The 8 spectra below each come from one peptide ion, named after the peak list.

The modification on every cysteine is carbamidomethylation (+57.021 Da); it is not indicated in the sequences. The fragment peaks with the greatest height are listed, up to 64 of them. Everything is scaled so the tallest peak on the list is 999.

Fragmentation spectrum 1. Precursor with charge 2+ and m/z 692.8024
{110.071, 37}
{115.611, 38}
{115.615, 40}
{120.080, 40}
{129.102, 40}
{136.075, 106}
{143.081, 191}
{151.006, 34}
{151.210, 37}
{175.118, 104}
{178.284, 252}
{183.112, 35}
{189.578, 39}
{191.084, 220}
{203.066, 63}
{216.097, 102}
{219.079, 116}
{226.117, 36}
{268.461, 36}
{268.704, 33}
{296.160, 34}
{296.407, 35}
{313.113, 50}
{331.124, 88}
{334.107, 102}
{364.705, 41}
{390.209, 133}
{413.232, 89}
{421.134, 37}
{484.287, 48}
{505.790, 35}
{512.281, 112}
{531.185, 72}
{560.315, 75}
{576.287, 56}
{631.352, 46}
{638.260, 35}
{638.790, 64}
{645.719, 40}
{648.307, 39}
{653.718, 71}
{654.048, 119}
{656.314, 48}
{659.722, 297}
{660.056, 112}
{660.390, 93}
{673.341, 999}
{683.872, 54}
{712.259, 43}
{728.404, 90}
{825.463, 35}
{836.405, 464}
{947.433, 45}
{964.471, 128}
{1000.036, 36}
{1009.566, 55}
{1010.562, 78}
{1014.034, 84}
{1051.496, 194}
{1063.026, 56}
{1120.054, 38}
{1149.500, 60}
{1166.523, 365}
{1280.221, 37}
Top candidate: SMDSQYPWSQR (near certain, 99%)
Modifications: none | Error: +1.8 ppm
Explained peaks: 136.075 is Y immonium, 175.118 is y1, 191.084 is a2, 203.066 is internal-DS, 216.097 is internal-SQ, 219.079 is b2, 313.113 is internal-DSQ-H2O, 331.124 is internal-DSQ, 334.107 is b3, 390.209 is y3, 421.134 is b4, 531.185 is b5-H2O, 576.287 is y4, 656.314 is y5-NH3, 673.341 is y5, 712.259 is b6, 836.405 is y6, 947.433 is y7-NH3, 964.471 is y7, 1051.496 is y8, 1149.500 is y9-NH3, 1166.523 is y9

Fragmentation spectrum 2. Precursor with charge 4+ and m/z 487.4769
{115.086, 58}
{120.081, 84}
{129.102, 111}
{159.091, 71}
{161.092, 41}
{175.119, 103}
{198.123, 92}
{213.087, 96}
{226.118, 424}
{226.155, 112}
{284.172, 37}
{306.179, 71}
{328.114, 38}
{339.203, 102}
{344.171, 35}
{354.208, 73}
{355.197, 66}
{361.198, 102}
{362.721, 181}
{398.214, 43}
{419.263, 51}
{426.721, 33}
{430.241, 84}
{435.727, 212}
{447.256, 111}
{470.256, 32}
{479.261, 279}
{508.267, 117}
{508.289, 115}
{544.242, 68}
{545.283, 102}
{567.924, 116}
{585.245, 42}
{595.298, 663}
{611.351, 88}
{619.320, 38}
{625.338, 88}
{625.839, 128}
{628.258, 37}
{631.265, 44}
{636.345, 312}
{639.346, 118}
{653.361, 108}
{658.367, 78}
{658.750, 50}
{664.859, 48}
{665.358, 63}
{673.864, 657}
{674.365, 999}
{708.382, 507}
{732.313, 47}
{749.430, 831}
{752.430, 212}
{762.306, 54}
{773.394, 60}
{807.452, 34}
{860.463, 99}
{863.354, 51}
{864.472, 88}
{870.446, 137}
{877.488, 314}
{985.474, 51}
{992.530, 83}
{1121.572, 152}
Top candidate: TSCHVFMVDPDLFNHK (very likely, 90%)
Modifications: only the fixed ones | Error: -1.5 ppm
Explained peaks: 120.081 is F immonium, 129.102 is y1-H2O, 161.092 is a2, 284.172 is y2, 398.214 is y3, 426.721 is y7-H2O^2+, 435.727 is y7^2+, 545.283 is y4, 585.245 is b5, 658.367 is y5, 732.313 is b6, 773.394 is y6, 863.354 is b7, 870.446 is y7, 985.474 is y8

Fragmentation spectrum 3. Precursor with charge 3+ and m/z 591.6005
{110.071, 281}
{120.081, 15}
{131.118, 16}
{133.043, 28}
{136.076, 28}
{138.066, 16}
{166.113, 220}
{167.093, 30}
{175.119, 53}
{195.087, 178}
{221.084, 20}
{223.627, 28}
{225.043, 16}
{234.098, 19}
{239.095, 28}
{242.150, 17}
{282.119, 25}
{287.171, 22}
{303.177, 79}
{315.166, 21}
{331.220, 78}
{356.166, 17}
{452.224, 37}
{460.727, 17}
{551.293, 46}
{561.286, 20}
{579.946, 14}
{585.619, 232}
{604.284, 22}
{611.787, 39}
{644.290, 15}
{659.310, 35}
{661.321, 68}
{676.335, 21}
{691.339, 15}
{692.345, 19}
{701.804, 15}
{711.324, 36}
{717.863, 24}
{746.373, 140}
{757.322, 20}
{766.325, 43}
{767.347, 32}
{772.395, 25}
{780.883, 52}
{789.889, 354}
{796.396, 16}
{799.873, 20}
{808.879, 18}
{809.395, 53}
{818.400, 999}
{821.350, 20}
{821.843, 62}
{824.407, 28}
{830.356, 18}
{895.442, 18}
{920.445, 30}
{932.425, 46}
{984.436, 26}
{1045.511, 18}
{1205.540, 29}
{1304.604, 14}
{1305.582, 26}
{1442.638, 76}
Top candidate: IQEDYNDKYWDQR (very likely, 90%)
Modifications: none | Error: -0.3 ppm
Explained peaks: 136.076 is Y immonium, 175.119 is y1, 242.150 is b2, 303.177 is y2, 604.284 is y4, 644.290 is y9^2+, 701.804 is y10^2+, 757.322 is y11-H2O^2+, 766.325 is y11^2+, 767.347 is y5, 821.350 is y12-H2O^2+, 821.843 is y12-NH3^2+, 830.356 is y12^2+, 895.442 is y6

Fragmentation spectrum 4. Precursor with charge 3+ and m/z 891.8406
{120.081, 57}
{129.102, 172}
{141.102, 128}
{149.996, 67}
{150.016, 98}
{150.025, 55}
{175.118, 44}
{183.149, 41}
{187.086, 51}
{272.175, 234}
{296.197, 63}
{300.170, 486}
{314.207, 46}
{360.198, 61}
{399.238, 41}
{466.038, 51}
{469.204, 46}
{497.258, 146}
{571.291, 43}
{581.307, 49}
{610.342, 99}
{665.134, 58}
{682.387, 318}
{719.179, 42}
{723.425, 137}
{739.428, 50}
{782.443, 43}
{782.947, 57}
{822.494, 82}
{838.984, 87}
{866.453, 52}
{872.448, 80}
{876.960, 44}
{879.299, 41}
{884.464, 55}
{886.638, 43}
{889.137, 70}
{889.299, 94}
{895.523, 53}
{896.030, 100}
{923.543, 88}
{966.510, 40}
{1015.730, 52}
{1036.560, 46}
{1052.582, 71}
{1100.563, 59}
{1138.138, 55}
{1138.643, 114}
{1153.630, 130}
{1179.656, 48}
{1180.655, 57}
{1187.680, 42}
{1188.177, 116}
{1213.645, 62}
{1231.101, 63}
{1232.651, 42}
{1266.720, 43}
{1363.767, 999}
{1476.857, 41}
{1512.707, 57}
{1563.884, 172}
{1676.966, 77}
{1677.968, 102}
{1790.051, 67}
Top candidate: LWVGTGNGVIISIPLTETVILHQGR (near certain, 99%)
Modifications: none | Error: -0.5 ppm
Explained peaks: 175.118 is y1, 272.175 is a2, 296.197 is internal-IIS-H2O, 300.170 is b2, 314.207 is internal-IIS, 360.198 is y3, 399.238 is b3, 497.258 is y4, 610.342 is y5, 682.387 is y12^2+, 723.425 is y6, 782.443 is y14^2+, 782.947 is y14^2+ isotope, 822.494 is y7, 838.984 is y15^2+, 866.453 is b9-H2O, 884.464 is b9, 895.523 is y16^2+, 896.030 is y16^2+ isotope, 923.543 is y8, 1052.582 is y9, 1138.138 is y22^2+, 1138.643 is y22^2+ isotope, 1153.630 is y10, 1179.656 is b12-H2O, 1180.655 is b12-H2O isotope, 1187.680 is y23^2+, 1188.177 is y23^2+ isotope, 1266.720 is y11, 1363.767 is y12, 1476.857 is y13, 1563.884 is y14, 1676.966 is y15, 1677.968 is y15 isotope, 1790.051 is y16

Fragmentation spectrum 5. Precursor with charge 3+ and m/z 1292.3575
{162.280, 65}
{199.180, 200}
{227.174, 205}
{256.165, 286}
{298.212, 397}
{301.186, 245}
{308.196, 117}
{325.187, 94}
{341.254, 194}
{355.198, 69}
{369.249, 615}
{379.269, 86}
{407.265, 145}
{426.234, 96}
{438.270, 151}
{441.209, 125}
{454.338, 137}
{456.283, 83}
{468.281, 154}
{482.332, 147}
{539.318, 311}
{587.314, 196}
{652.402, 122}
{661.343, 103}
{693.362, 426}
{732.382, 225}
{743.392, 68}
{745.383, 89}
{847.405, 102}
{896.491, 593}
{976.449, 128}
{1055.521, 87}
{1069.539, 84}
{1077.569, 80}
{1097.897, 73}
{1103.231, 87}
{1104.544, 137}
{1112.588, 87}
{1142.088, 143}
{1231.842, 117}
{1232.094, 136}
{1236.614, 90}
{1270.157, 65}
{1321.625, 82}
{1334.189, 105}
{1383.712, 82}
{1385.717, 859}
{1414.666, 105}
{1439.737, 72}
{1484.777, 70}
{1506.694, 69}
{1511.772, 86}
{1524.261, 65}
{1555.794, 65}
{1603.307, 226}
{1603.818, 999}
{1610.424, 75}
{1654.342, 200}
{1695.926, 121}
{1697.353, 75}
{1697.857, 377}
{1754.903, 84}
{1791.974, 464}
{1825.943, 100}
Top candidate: LIAALSTPSQQVQESVASCLPPLVPAIKEDAGGMIQR (very likely, 90%)
Modifications: only the fixed ones | Error: +4.5 ppm
Explained peaks: 199.180 is a2, 227.174 is b2, 256.165 is internal-IAA, 298.212 is b3, 308.196 is internal-LPP, 341.254 is a4, 369.249 is b4, 407.265 is internal-PPLV, 441.209 is internal-PSQQ, 454.338 is a5, 482.332 is b5, 539.318 is internal-PAIKE, 652.402 is b7-H2O, 661.343 is y6, 693.362 is y13^2+, 732.382 is y7, 847.405 is y8, 896.491 is y17^2+, 976.449 is y9, 1104.544 is y10, 1385.717 is y13, 1484.777 is y14, 1603.307 is y30^2+, 1697.353 is y32^2+, 1791.974 is y17

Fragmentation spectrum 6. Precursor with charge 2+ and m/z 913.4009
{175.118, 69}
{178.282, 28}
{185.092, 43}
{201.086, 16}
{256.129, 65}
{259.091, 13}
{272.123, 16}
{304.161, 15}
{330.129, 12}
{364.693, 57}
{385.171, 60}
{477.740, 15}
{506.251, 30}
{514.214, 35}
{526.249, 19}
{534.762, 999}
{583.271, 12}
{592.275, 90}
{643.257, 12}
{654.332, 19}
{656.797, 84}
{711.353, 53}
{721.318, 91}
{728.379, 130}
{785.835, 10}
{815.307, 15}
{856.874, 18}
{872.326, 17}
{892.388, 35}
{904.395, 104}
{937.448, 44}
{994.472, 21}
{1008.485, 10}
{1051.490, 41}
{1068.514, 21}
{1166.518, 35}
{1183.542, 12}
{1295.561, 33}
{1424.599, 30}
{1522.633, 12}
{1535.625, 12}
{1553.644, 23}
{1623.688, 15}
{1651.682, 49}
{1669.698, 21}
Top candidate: (+42.01)-AAAEEEDGGPEGPNRER (near certain, 99%)
Modifications: acetylation on the N-terminus | Error: -0.1 ppm
Explained peaks: 175.118 is y1, 185.092 is b2, 201.086 is internal-AE, 256.129 is b3, 259.091 is internal-EE, 272.123 is internal-AAE, 304.161 is y2, 330.129 is internal-AEE, 385.171 is b4, 477.740 is y8^2+, 506.251 is y9^2+, 514.214 is b5, 526.249 is y10-NH3^2+, 534.762 is y10^2+, 583.271 is y11-H2O^2+, 592.275 is y11^2+, 643.257 is b6, 654.332 is y5-NH3, 656.797 is y12^2+, 711.353 is y6-NH3, 721.318 is y13^2+, 728.379 is y6, 785.835 is y14^2+, 815.307 is b8, 856.874 is y16^2+, 872.326 is b9, 904.395 is p-H2O^2+, 937.448 is y8-NH3, 994.472 is y9-NH3, 1051.490 is y10-NH3, 1068.514 is y10, 1166.518 is y11-NH3, 1183.542 is y11, 1295.561 is y12-NH3, 1424.599 is y13-NH3, 1522.633 is b15, 1553.644 is y14-NH3, 1623.688 is y15-H2O, 1651.682 is b16

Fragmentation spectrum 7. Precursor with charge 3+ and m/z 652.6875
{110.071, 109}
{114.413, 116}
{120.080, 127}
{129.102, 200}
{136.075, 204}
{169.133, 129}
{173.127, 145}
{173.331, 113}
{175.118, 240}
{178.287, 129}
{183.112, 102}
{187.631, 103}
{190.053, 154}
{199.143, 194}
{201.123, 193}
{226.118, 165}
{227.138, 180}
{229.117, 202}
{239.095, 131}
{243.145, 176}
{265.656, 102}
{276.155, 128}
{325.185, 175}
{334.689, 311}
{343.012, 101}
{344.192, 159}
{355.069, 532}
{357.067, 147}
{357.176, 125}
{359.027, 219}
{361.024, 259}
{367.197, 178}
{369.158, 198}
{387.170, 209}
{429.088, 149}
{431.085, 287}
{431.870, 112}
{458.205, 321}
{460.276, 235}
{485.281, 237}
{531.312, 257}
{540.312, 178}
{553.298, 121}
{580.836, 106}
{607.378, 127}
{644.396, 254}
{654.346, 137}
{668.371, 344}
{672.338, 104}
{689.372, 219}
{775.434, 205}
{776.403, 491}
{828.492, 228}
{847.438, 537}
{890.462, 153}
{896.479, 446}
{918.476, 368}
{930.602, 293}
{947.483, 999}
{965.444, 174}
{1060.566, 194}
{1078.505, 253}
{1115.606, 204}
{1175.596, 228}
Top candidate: NKTPVQLDLGDMLAALEK (near certain, 99%)
Modifications: none | Error: +0.5 ppm
Explained peaks: 129.102 is y1-H2O, 226.118 is b2-NH3, 243.145 is b2, 276.155 is y2, 325.185 is internal-PVQ, 334.689 is b6^2+, 344.192 is b3, 357.176 is internal-QLD, 460.276 is y4, 531.312 is y5, 540.312 is b5, 553.298 is internal-PVQLD, 644.396 is y6, 668.371 is b6, 775.434 is y7, 890.462 is y8, 896.479 is b8, 947.483 is y9, 1060.566 is y10, 1175.596 is y11

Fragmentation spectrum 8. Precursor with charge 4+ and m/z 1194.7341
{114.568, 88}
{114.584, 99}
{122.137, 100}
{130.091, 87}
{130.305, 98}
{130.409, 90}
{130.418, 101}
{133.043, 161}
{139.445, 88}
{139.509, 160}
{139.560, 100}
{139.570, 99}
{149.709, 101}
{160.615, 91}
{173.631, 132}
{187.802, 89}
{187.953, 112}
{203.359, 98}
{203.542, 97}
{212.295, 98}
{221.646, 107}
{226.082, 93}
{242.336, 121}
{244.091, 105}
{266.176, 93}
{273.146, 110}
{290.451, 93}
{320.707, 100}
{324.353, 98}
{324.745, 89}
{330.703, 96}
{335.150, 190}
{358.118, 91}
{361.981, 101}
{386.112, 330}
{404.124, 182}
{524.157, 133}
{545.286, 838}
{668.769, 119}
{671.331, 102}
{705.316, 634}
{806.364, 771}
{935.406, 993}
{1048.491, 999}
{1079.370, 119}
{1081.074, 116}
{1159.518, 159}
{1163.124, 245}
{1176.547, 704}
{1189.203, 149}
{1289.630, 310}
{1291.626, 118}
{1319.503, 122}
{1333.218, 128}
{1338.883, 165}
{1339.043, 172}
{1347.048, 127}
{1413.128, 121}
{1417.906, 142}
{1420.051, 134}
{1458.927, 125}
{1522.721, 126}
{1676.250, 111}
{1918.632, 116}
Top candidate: ENCCSLCCDEVADTQLKPCGHSDLCMDCALQLETCPLCR (very likely, 90%)
Modifications: only the fixed ones | Error: -0.8 ppm
Explained peaks: 133.043 is C(cam) immonium, 226.082 is b2-H2O, 244.091 is b2, 273.146 is y4^2+, 335.150 is y2, 386.112 is b3-H2O, 404.124 is b3, 545.286 is y4, 705.316 is y5, 806.364 is y6, 935.406 is y7, 1048.491 is y8, 1159.518 is y9-NH3, 1176.547 is y9, 1289.630 is y10, 1347.048 is y22^2+

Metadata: Organism of origin: Homo sapiens. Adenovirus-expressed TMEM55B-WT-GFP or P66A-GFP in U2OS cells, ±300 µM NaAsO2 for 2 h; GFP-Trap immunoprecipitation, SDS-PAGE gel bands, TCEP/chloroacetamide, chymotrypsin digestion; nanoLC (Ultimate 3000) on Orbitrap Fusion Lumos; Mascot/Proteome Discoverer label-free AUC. Conditions of this sample: strain: U2OS; material: cells; genotype: overexpression of TMEM55B-GFP; extract: GFP immunoprecipitation, gel bands. Recorded with HCD fragmentation (instrument: Orbitrap Fusion Lumos).